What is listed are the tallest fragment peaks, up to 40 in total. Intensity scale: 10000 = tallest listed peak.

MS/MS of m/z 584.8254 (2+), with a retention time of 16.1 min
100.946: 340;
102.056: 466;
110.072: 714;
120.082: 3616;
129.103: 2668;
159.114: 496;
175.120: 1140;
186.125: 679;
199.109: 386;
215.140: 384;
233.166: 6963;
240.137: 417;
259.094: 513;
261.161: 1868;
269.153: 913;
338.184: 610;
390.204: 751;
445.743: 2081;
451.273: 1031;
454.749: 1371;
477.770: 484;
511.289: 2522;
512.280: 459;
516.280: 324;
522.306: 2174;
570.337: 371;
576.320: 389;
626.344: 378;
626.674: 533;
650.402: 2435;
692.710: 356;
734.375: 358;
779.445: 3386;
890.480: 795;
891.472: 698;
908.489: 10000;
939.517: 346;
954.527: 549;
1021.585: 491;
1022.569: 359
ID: FIEEKALYR
Estimated confidence: confident
Formula: C55H85N13O15
Calculated monoisotopic mass: 1167.6288 Da
Error: +6.4 ppm
Cleavages seen: 8 of 8
Measured neutral mass: 1167.636 Da
Order taken from the database: none
Peak identities:
| m/z | ion |
|---|---|
| 102.056 | imm E |
| 120.082 | imm F |
| 175.120 | y1 |
| 233.166 | a2 |
| 259.094 | int EE |
| 261.161 | b2 |
| 338.184 | y2 |
| 390.204 | b3 |
| 445.743 | y7-H2O^2 |
| 451.273 | y3 |
| 454.749 | y7^2 |
| 511.289 | y8^2 |
| 522.306 | y4 |
| 650.402 | y5 |
| 779.445 | y6 |
| 890.480 | y7-H2O |
| 908.489 | y7 |

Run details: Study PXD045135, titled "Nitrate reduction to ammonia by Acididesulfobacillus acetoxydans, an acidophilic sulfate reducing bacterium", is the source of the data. Species of origin: Acididesulfobacillus acetoxydans. The sample: strain: DSM 29876; material: cells; medium: anoxic basal medium with glycerol and yeast extract; time: mid-exponential phase; treatment: sulfate as electron acceptor (20 mM sulfate). Digest: trypsin. The fragmentation method was HCD, and the measurements were made on Orbitrap Exploris 480.